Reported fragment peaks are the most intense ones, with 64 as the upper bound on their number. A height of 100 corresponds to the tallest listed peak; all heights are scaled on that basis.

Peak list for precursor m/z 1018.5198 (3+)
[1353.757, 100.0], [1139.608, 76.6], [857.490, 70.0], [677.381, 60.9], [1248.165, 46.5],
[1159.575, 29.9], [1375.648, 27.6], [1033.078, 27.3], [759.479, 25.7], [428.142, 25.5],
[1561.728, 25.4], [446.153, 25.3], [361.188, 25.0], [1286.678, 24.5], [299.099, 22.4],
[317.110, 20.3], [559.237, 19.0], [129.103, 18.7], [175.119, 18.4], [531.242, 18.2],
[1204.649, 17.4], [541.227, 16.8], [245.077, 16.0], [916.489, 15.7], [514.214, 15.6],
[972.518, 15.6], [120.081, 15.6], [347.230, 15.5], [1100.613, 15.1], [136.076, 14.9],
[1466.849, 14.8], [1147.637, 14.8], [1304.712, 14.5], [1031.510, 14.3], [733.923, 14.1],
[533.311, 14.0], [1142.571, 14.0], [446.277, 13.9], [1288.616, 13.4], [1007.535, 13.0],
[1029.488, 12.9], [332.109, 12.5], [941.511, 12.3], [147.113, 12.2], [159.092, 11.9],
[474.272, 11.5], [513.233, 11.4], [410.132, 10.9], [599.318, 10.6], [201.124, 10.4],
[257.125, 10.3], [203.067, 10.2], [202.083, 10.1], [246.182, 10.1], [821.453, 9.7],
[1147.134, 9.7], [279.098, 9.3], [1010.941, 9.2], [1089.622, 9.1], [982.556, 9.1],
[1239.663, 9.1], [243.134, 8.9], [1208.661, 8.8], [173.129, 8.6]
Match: GGSDELSDDITQQQLLPGVKDPNLWTVK (99%)
PTMs: none | Molecular formula: C133H213N35O47 | Theoretical neutral mass: 3052.5353 Da | Error: +0.7 ppm | Bonds covered: 18 of 27 | Source protein: Transcription elongation factor SPT5 (SUPT5H, O00267) | Protein's organism: Homo sapiens | Neutral mass: 3052.538 Da
Identified fragments: 129.103 [y1-H2O]; 147.113 [y1]; 159.092 [imm(W)]; 173.129 [int. LS-CO]; 201.124 [int. LS]; 202.083 [b3]; 203.067 [int. SD]; 243.134 [int. EL]; 245.077 [int. DE]; 246.182 [y2]; 257.125 [int. QQ]; 299.099 [b4-H2O]; 317.110 [b4]; 332.109 [int. SDE]; 347.230 [y3]; 428.142 [b5-H2O]; 446.153 [b5]; 531.242 [a6]; 533.311 [y4]; 541.227 [b6-H2O]; 559.237 [b6]; 677.381 [y12(2+)]; 733.923 [y13(2+)]; 857.490 [y7]; 972.518 [y8]; 982.556 [y17(2+)]; 1033.078 [y18(2+)]; 1089.622 [y19(2+)]; 1100.613 [y9]; 1147.134 [y20(2+)]; 1147.637 [y20(2+) 13C]; 1204.649 [y21(2+)]; 1248.165 [y22(2+)]; 1304.712 [y23(2+)]; 1353.757 [y12]; 1466.849 [y13]
Probable co-eluting peptide: GVFGIWSEGADGTDINAVAR, 2+, precursor 1018.00. Ions: 175.119 [y1]; 361.188 [b4]; 474.272 [b5]; 916.489 [y9]; 1031.510 [y10]; 1159.575 [y12]; 1288.616 [y13]; 1375.648 [y14]; 1561.728 [y15]

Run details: The analysed material came from Homo sapiens. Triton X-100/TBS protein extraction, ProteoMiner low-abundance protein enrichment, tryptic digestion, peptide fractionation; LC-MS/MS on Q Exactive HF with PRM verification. Sample conditions: material: bladder tissue; method: LC-MS/MS, Q Exactive HF. Fragmented by HCD.